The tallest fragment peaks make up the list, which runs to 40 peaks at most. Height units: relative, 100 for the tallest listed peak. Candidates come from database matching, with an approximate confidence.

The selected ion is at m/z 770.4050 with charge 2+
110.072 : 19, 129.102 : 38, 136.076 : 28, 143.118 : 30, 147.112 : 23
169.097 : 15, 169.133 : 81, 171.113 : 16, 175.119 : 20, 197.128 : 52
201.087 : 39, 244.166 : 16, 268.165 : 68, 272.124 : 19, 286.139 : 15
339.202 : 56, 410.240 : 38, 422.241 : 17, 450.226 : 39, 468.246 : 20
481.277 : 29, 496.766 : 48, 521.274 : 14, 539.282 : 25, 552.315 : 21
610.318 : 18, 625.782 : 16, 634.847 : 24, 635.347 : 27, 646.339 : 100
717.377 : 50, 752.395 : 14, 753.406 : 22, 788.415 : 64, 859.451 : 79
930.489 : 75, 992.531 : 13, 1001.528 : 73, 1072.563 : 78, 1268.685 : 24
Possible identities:
1. EAAPVAAAAAAPVSESK | almost certain
Modifications: none
Formula: C66H110N18O24
Precursor mass error: +0.9 ppm
Matched intensity: 81%
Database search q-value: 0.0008
Protein match: Uncharacterized protein (Esi_0311_0009, D7FWQ9)
Residues: 195-211
Organism: Ectocarpus siliculosus
Precursor neutral mass: 1538.795 Da
Stretches of unproven order: E1-A2, P4-V5, P12-S16
Fragment ions:
147.112: y1
646.339: y6
717.377: y7
788.415: y8
859.451: y9
930.489: y10
1001.528: y11
1072.563: y12
1268.685: y14
634.847: y14++
201.087: b2
272.124: b3
468.246: b5
539.282: b6
610.318: b7
752.395: b9
129.102: y1-H2O
521.274: b6-H2O
143.118: int. VA-CO
169.097: int. AP
169.133: int. PV-CO
171.113: int. VA
197.128: int. PV
268.165: int. APV
339.202: int. AAPV
410.240: int. PVAAA
481.277: int. PVAAAA
635.347: y14++ isotope

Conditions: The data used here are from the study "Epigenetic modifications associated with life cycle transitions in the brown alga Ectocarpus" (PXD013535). The sample comes from Ectocarpus siliculosus. Conditions of this sample: strain: Ec32; material: histones from isolated nuclei; extract: acid-extracted histones, SDS-PAGE gel band, protease digest. Protease for the digest: trypsin. Instrument: Q Exactive HF-X, HCD.